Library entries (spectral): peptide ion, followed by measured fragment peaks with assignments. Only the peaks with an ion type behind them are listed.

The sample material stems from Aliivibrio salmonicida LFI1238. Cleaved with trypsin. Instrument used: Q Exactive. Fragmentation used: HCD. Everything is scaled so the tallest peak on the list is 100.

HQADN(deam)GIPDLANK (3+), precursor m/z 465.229
• 101.071 <8> <imm. Q>
• 110.072 <64> <imm. H>
• 129.102 <100> <y1-H2O>
• 130.086 <22> <y1-NH3>
• 131.082 <9> <y2²⁺>
• 147.113 <37> <y1>
• 244.129 <10> <y2-NH3>
• 248.114 <7> <b2-H2O>
• 249.098 <18> <b2-NH3>
• 261.156 <35> <y2>
• 266.125 <46> <b2>
• 300.155 <7> <internal DLA>
• 326.171 <43> <internal IPD>
• 329.182 <86> <y6²⁺>
• 332.193 <19> <y3>
• 337.162 <8> <b3>
• 397.209 <14> <internal PDLA>
• 445.276 <32> <y4>
• 452.188 <21> <b4>
• 560.303 <29> <y5>
• 567.215 <7> <b5>
• 596.242 <12> <a6>
• 624.237 <87> <b6>
• 657.356 <79> <y6>
• 737.320 <7> <b7>
How sure: 0.99